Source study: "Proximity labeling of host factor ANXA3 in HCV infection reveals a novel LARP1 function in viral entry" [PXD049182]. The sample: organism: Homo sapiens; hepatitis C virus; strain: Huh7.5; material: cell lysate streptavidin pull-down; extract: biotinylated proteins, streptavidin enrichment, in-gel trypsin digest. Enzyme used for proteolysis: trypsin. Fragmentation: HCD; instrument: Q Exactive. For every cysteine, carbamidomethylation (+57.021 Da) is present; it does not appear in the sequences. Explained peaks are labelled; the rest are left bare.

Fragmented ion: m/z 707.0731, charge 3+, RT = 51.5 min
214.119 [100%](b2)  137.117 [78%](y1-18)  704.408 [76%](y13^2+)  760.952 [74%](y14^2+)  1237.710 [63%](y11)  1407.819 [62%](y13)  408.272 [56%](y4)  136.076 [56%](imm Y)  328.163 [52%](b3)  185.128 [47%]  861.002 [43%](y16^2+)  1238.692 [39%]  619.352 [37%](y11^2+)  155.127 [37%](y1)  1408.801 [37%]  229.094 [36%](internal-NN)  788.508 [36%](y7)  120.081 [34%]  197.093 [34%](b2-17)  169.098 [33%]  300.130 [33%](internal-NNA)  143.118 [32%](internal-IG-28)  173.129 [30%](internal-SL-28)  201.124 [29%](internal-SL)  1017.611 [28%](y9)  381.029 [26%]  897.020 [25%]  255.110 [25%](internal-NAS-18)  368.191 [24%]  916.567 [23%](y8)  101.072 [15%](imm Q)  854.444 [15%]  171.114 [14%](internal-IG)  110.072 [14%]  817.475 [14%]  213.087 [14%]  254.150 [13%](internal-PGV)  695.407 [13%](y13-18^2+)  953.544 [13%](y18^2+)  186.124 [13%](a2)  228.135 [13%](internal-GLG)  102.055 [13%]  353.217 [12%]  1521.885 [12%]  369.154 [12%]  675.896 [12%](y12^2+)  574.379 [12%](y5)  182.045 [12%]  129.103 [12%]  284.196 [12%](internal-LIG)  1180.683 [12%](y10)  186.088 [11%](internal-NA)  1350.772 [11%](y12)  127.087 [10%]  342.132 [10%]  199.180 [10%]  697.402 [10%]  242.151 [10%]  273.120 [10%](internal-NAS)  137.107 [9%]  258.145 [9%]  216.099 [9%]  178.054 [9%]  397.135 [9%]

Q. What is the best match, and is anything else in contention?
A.
* VNNASLIGLGYTQTLR(+10.01)PGVK(+8.01): 0.99

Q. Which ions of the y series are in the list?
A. y1, y4, y5, y7, y8, y9, y10, y11, y12, y13, y14, y16 and y18.